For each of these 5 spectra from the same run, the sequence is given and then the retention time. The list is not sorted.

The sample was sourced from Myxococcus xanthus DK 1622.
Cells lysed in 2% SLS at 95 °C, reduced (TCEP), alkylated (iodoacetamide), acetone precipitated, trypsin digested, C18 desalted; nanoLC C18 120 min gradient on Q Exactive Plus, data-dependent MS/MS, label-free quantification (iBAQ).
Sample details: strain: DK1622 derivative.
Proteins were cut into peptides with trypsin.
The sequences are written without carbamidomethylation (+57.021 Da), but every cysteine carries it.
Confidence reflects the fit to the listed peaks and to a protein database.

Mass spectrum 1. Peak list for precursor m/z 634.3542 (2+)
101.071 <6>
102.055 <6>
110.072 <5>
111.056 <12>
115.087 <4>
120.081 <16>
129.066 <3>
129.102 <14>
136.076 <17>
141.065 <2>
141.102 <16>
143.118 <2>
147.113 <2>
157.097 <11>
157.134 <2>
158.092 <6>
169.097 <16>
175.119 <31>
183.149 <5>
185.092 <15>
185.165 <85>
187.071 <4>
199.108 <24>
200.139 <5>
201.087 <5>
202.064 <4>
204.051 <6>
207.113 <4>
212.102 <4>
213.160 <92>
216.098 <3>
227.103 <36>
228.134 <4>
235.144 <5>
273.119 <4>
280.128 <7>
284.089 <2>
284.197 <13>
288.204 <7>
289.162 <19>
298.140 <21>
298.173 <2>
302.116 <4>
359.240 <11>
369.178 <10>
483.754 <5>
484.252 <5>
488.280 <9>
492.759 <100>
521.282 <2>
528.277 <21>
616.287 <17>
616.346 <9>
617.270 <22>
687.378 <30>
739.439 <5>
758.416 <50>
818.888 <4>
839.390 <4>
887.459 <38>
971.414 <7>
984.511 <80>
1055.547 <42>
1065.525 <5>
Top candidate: LVAPEAAQEALR
Probability correct: 99%
Fragment matches: 175.119 = y1 | 288.204 = y2 | 359.240 = y3 | 488.280 = y4 | 616.346 = y5 | 687.378 = y6 | 758.416 = y7 | 887.459 = y8 | 984.511 = y9 | 492.759 = y9^2+ | 1055.547 = y10 | 528.277 = y10^2+ | 213.160 = b2 | 284.197 = b3 | 158.092 = y1-NH3 | 483.754 = y9-H2O^2+ | 185.165 = a2 | 141.102 = int AP-CO | 169.097 = int AP | 199.108 = int PE-CO | 201.087 = int EA | 227.103 = int PE | 280.128 = int APE-H2O | 298.140 = int APE | 369.178 = int APEA | 101.071 = immonium Q | 102.055 = immonium E | 484.252 = y9-H2O^2+ M+1
RT: 30.4 min

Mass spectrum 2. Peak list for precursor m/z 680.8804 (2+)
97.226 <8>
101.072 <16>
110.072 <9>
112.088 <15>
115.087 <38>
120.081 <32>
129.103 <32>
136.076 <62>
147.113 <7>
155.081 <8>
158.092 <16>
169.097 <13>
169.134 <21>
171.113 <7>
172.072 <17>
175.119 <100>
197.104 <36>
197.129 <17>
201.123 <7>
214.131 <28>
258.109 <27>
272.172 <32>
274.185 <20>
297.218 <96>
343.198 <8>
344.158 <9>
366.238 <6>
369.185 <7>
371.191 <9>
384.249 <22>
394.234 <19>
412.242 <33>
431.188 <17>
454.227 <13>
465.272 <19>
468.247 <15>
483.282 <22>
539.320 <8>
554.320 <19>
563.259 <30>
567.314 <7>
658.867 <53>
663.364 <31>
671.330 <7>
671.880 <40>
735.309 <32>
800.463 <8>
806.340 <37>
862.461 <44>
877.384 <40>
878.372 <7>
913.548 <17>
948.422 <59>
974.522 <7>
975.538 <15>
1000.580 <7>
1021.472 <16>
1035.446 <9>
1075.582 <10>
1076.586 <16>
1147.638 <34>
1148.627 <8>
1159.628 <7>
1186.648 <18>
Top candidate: GRATISTLLSGER
Probability correct: 99%
Fragment matches: 175.119 = y1 | 862.461 = y8 | 975.538 = y9 | 1076.586 = y10 | 1147.638 = y11 | 214.131 = b2 | 800.463 = b8 | 913.548 = b9 | 1000.580 = b10 | 1186.648 = b12 | 158.092 = y1-NH3 | 344.158 = y3-NH3 | 431.188 = y4-NH3 | 197.104 = b2-NH3 | 369.185 = b4-NH3 | 671.880 = parent-H2O^2+ | 112.088 = immonium R-NH3
RT: 30.3 min

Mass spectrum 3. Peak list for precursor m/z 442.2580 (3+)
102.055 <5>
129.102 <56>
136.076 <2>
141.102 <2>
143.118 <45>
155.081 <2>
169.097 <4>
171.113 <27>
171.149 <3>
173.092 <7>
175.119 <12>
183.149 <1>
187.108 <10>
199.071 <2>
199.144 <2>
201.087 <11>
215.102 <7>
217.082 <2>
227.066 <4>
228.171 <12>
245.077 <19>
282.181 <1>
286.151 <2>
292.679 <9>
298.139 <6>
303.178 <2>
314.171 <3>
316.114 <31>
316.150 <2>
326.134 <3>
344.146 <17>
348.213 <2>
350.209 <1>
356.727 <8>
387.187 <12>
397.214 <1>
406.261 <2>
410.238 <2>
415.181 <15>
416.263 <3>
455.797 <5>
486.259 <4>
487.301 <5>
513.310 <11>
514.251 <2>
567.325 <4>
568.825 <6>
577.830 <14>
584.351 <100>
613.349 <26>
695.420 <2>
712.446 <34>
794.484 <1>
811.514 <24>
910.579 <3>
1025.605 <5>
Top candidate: VAEDVVKPALQR
Probability correct: 99%
Fragment matches: 175.119 = y1 | 303.178 = y2 | 416.263 = y3 | 487.301 = y4 | 584.351 = y5 | 292.679 = y5^2+ | 712.446 = y6 | 356.727 = y6^2+ | 811.514 = y7 | 406.261 = y7^2+ | 910.579 = y8 | 455.797 = y8^2+ | 1025.605 = y9 | 513.310 = y9^2+ | 577.830 = y10^2+ | 613.349 = y11^2+ | 171.113 = b2 | 415.181 = b4 | 514.251 = b5 | 286.151 = y2-NH3 | 567.325 = y5-NH3 | 695.420 = y6-NH3 | 348.213 = y6-NH3^2+ | 794.484 = y7-NH3 | 568.825 = y10-H2O^2+ | 143.118 = a2 | 387.187 = a4 | 486.259 = a5 | 141.102 = int PA-CO | 169.097 = int PA | 171.149 = int VV-CO | 173.092 = int AE-CO | 187.108 = int DV-CO | 199.144 = int VV | 201.087 = int AE | 215.102 = int DV | 217.082 = int ED-CO | 227.066 = int ED-H2O | 228.171 = int VK | 245.077 = int ED | 282.181 = int PAL | 314.171 = int DVV | 316.114 = int AED | 326.134 = int EDV-H2O | 344.146 = int EDV | 410.238 = int PALQ | 102.055 = immonium E
RT: 18.5 min

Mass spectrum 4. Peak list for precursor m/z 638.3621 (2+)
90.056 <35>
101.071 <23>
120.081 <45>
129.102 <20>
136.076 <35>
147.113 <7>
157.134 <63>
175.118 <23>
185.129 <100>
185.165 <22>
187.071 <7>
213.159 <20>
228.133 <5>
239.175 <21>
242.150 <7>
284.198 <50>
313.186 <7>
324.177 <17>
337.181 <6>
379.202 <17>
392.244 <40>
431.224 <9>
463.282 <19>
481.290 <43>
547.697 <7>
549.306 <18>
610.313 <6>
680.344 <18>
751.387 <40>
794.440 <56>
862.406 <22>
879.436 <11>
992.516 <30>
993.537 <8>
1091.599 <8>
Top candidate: ALVLQAMGLTMK
Probability correct: 99%
Fragment matches: 147.113 = y1 | 379.202 = y3 | 549.306 = y5 | 680.344 = y6 | 751.387 = y7 | 879.436 = y8 | 992.516 = y9 | 1091.599 = y10 | 185.129 = b2 | 284.198 = b3 | 129.102 = y1-H2O | 862.406 = y8-NH3 | 431.224 = y8-H2O^2+ | 157.134 = a2 | 185.165 = int LV-CO | 213.159 = int LV | 242.150 = int LQ | 313.186 = int LQA | 101.071 = immonium Q
RT: 52.6 min

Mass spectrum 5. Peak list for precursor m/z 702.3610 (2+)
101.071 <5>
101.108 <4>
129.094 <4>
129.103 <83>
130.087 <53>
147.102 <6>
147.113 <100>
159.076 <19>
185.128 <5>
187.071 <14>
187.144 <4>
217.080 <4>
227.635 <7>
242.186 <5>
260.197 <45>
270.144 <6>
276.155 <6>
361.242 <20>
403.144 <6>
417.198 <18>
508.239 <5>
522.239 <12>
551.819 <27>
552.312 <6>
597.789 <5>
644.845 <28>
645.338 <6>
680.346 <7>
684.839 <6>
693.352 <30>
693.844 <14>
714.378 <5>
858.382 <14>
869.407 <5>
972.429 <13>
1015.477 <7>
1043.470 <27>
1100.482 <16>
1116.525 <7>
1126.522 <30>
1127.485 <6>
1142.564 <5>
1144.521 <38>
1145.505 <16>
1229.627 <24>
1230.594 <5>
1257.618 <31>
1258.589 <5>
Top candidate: DADTLRGENATLK
Probability correct: 99%
Fragment matches: 147.113 = y1 | 260.197 = y2 | 361.242 = y3 | 551.819 = y10^2+ | 644.845 = y12^2+ | 187.071 = b2 | 403.144 = b4 | 858.382 = b8 | 972.429 = b9 | 1043.470 = b10 | 522.239 = b10^2+ | 1144.521 = b11 | 1257.618 = b12 | 129.103 = y1-H2O | 130.087 = y1-NH3 | 242.186 = y2-H2O | 714.378 = y7-H2O | 1126.522 = b11-H2O | 1127.485 = b11-NH3 | 159.076 = a2 | 1015.477 = a10 | 1116.525 = a11 | 693.352 = parent-H2O^2+ | 693.844 = parent-NH3^2+ | 217.080 = int DT | 101.108 = immonium K
RT: 13.2 min